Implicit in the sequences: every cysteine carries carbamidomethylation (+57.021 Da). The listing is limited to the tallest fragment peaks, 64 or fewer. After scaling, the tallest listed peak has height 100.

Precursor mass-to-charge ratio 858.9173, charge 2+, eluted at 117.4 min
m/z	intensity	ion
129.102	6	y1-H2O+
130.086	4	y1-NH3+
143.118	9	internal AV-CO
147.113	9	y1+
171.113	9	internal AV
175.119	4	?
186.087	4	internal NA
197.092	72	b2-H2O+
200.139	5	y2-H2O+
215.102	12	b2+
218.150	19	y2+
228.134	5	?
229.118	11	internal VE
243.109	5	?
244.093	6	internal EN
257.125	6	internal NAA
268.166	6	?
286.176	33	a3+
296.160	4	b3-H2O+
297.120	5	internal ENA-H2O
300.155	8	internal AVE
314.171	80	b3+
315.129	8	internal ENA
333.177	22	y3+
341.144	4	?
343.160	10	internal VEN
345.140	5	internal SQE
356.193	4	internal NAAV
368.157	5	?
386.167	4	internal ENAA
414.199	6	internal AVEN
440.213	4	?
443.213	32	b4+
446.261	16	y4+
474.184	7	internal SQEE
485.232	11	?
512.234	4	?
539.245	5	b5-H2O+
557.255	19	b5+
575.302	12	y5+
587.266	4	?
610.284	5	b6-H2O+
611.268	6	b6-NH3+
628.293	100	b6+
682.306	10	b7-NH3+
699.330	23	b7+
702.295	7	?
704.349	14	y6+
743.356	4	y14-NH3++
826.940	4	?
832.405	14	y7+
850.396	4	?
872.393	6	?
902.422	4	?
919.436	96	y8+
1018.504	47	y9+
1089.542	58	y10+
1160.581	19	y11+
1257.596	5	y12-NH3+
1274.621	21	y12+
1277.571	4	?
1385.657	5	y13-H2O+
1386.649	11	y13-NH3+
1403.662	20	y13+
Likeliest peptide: (+42.01)-TAVENAAVSQEELDAK
Estimated confidence: 0.99
Lower-ranked matches: -
Formula: C71H117N19O30
Theoretical neutral mass: 1715.8214 Da
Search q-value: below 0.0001
Precursor neutral mass: 1715.820 Da
Order not shown by the fragments: T1-A2

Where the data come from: Sample details: organism: human gut microbiota; material: fecal microbes (stool). Protein cleavage by trypsin. Tandem mass spectra were obtained on Orbitrap Fusion by means of HCD fragmentation.